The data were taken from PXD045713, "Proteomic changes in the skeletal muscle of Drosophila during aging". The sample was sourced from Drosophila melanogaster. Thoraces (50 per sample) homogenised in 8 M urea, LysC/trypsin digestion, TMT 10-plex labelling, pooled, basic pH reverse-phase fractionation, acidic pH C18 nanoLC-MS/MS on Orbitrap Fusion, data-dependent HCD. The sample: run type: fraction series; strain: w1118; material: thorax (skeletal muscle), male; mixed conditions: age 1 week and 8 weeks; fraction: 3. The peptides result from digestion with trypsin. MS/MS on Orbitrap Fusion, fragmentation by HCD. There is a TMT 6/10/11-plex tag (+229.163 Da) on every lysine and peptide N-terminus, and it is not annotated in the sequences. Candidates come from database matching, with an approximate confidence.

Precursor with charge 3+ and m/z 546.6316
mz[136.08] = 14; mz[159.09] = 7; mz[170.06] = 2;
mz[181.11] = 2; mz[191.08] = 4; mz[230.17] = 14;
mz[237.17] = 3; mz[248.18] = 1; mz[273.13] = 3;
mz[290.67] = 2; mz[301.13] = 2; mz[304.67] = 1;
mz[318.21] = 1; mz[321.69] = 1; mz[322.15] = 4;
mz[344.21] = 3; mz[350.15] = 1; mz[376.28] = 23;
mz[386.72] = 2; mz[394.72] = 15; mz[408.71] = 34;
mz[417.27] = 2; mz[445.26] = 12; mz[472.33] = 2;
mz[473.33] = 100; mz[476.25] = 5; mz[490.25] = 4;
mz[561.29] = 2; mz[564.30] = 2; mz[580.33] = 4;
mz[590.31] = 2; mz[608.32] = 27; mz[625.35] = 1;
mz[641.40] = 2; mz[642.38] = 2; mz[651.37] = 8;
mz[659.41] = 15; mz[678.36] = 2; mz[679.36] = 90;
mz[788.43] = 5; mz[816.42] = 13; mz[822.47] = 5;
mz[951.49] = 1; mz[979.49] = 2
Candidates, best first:
#1 NTYAHYWPK [99%]
Formula: C73[13C]8H114N16[15N]2O18
Monoisotopic mass: 1636.8768 Da
Precursor mass error: -2.3 ppm
Share of listed intensity explained: 90%
Bonds covered: 8 of 8
Residues the ladder does not order: none
Fragment assignments:
imm. Y: 136.08
imm. W: 159.09
cleaved tag: 230.17
y2^2+: 237.17
int HY-CO: 273.13
int HY: 301.13
y3-NH3^2+: 321.69
int YW-CO: 322.15
b1: 344.21
int YW: 350.15
y1: 376.28
b5^2+: 408.71
a2: 417.27
b2: 445.26
y2: 473.33
b6^2+: 490.25
a3: 580.33
b3-H2O: 590.31
b3: 608.32
y3-H2O: 641.40
y3-NH3: 642.38
a4: 651.37
y3: 659.41
b4: 679.36
a5: 788.43
b5: 816.42
y4: 822.47
a6: 951.49
b6: 979.49